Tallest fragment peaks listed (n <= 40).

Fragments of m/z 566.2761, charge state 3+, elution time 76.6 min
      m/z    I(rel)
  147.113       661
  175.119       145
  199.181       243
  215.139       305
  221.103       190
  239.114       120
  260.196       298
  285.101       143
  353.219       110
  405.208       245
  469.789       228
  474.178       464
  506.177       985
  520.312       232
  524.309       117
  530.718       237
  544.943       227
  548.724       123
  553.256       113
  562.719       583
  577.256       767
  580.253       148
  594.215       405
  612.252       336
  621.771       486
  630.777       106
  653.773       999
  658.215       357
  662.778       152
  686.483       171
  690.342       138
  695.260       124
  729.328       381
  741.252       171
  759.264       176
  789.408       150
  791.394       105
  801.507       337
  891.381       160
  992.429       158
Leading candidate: HM[+15.9949]EEDTHDLVTLIK
Confidence: near certain
Also possible: none
Chemical formula: C72H117N19O26S | Theoretical neutral mass: 1695.8138 Da | Matched intensity: 62% | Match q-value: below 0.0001 | Protein match: RNA polymerase sigma-54 factor (B9G79_14300, A0A1Z3NAZ2) | Organism: Bdellovibrio bacteriovorus | Neutral mass: 1695.806 Da | Residues the ladder does not order: H1-M2, E3-D5
Interpreted peaks:
m/z 147.113: y1
m/z 260.196: y2
m/z 686.483: y6
m/z 801.507: y7
m/z 469.789: y8^2
m/z 520.312: y9^2
m/z 285.101: b2
m/z 658.215: b5
m/z 759.264: b6
m/z 506.177: b8^2
m/z 562.719: b9^2
m/z 612.252: b10^2
m/z 662.778: b11^2
m/z 221.103: b2-CH4SO
m/z 594.215: b5-CH4SO
m/z 695.260: b6-CH4SO
m/z 741.252: b6-H2O
m/z 653.773: b11-H2O^2
m/z 544.943: parent-CH4SO^3
m/z 215.139: int. TL
m/z 239.114: int. TH

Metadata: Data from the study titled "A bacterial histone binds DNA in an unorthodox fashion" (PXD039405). Recorded for this sample: organism: Bdellovibrio bacteriovorus; material: cells; extract: whole cell extract; method: Q Exactive, HCD, 120 min gradient. Protein cleavage by trypsin. Tandem mass spectra were obtained by HCD.